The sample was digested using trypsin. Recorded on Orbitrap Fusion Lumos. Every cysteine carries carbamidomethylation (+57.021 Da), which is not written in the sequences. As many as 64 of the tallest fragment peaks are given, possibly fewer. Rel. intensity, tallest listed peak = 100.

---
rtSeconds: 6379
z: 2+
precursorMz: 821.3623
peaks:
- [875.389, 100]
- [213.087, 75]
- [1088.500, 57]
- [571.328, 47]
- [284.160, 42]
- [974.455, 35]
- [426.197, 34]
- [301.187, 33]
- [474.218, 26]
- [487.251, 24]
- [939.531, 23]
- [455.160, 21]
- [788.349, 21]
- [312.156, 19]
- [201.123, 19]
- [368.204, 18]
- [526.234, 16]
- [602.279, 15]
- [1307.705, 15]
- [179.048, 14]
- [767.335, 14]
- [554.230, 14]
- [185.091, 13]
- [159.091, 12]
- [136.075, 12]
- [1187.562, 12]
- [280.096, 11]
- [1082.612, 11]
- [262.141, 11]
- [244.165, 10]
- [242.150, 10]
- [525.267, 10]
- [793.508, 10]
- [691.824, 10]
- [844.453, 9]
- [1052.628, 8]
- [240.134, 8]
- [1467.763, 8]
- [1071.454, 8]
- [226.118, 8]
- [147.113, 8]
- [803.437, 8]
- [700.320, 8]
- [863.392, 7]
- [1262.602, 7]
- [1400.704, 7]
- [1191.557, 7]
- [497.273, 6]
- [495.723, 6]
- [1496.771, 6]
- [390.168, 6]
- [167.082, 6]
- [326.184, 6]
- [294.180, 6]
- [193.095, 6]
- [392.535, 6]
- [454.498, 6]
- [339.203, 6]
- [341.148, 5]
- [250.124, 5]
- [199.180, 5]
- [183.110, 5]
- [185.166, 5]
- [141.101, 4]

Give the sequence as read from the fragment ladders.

Precursor m/z = 821.3623, charge = 2+, neutral mass = 1640.710 Da.

y ions, from the C-terminus, starting at water plus a proton (19.018):
y1 147.113: +128.095 = K
y2 244.165: +97.052 = P
y3 301.187: +57.022 = G
y? 487.251: +186.064 = a gap consistent with W, or A + D, or E + G
y? 602.279: +115.028 = D
y? 788.349: +186.070 = W
y? 875.389: +87.040 = S
y? 974.455: +99.066 = V
y? 1088.500: +114.045 = N
y? 1187.562: +99.062 = V
What remains between the final y ion and the whole peptide (MH+)? 454.16 = residues not identified by this step

The b series is read from the N-terminus and starts from a proton (1.007):
b? 455.160: +454.153 = residues not identified by this step
b? 554.230: +99.070 = V
b? 767.335: +213.105 = a gap consistent with G + R, or N + V

Result: <454.153>VNVSWD<186.064>GPK, incomplete where a mass is shown.

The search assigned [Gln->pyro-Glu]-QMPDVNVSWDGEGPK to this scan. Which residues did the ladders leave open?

[Gln->pyro-Glu]-QMPD weighs 454.152, for the gap of 454.153.
GE weighs 186.064, for the gap of 186.064.
Peptide mass: 1640.714 Da (calculated).

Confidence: 0.99
Peak annotations: 147.11 -> y1, 159.09 -> imm(W), 185.09 -> internal-PD-CO, 213.09 -> internal-PD, 244.17 -> y2, 284.16 -> y3-NH3, 301.19 -> y3, 312.16 -> internal-PDV, 341.15 -> internal-GEGP, 426.20 -> internal-PDVN, 455.16 -> b4, 487.25 -> y5, 525.27 -> internal-PDVNV, 526.23 -> a5, 554.23 -> b5, 602.28 -> y6, 691.82 -> y13-NH3++, 700.32 -> y13++, 767.34 -> b7, 788.35 -> y7, 875.39 -> y8, 974.46 -> y9, 1088.50 -> y10, 1187.56 -> y11